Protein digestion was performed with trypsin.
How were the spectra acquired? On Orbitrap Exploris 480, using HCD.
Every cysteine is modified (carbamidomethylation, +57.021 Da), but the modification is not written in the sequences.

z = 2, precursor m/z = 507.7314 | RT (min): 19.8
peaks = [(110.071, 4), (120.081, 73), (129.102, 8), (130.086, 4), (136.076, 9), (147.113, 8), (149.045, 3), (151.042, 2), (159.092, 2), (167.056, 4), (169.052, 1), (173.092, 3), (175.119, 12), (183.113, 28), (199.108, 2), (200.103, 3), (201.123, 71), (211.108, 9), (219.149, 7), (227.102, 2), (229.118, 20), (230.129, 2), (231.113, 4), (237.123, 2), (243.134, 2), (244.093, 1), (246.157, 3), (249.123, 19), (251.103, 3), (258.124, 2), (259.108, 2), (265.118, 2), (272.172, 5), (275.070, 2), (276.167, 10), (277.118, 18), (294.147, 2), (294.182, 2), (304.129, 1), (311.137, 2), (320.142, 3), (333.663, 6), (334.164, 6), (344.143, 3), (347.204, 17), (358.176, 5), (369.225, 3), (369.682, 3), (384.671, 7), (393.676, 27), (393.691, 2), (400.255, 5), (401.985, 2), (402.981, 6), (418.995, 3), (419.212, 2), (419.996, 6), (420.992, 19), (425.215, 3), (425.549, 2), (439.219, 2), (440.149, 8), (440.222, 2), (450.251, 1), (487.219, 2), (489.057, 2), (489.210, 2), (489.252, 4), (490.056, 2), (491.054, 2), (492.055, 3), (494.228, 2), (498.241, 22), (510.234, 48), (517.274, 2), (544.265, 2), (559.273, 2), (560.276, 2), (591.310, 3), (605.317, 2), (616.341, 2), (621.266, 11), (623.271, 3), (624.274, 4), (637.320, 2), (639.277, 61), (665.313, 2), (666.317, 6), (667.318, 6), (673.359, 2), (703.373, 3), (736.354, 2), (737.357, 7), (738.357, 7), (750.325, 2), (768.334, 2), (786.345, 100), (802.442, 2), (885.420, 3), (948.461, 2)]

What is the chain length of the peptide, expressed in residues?
The peptide has 8 residues.

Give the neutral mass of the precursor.
1013.448 Da, which is the difference m/z − 1.00728 multiplied by 2.

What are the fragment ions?
175.119 y1+ +R, 276.167 y2+ +T, 347.204 y3+ +A, 510.234 y4+ +M[+31.9898], 639.277 y5+ +E, 320.142 y5++, 786.345 y6+ +F, 393.676 y6++, 885.420 y7+ +V, 229.118 b2+ +EV, 621.266 y5-H2O+, 311.137 y5-H2O++, 768.334 y6-H2O+, 384.671 y6-H2O++, 211.108 b2-H2O+, 358.176 b3-H2O+, 487.219 b4-H2O+, 201.123 a2+, 173.092 int AT, 249.123 int FE-CO, 259.108 int FE-H2O, 277.118 int FE, 440.149 int FEM[+31.9898], 120.081 immonium F

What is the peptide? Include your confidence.
EVFEM[+31.9898]ATR (0.90)

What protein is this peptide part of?
Transforming protein RhoA (RHOA, P61586), residues 169 to 176; the same sequence is also encoded elsewhere (other genes: 1).